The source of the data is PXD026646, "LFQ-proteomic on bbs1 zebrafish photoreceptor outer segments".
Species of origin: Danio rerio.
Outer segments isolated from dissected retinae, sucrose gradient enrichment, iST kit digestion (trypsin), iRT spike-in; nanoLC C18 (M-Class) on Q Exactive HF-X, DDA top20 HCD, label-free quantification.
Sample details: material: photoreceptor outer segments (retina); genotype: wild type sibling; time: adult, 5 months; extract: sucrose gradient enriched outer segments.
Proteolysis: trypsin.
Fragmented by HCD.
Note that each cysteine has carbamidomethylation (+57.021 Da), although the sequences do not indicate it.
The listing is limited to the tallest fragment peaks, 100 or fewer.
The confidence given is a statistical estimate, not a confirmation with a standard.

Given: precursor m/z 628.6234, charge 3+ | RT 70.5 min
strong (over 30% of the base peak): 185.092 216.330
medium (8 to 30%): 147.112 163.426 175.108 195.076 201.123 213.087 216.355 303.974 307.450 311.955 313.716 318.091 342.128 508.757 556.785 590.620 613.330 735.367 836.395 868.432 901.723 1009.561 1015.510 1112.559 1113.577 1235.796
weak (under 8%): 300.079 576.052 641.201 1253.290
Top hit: DPEDSDLPFGQHNWVK (confidence 0.90)
Elemental formula: C84H118N22O28; Calculated mass: 1882.8486 Da; Precursor mass error: -0.1 ppm; Cleavages seen: 7 of 15; Species: Danio rerio; Measured neutral mass: 1882.848 Da; Residues whose order the peaks leave open: D1-P2, D4-D6, G10-V15
Annotation:
m/z 147.112: y1
m/z 185.092: a2
m/z 195.076: b2-H2O
m/z 213.087: b2
m/z 300.079: int. DSD-H2O
m/z 318.091: int. DSD
m/z 342.128: b3
m/z 556.785: y9++
m/z 613.330: y10++
m/z 641.201: b6-H2O
m/z 836.395: y14++
m/z 868.432: y7
m/z 1015.510: y8
m/z 1112.559: y9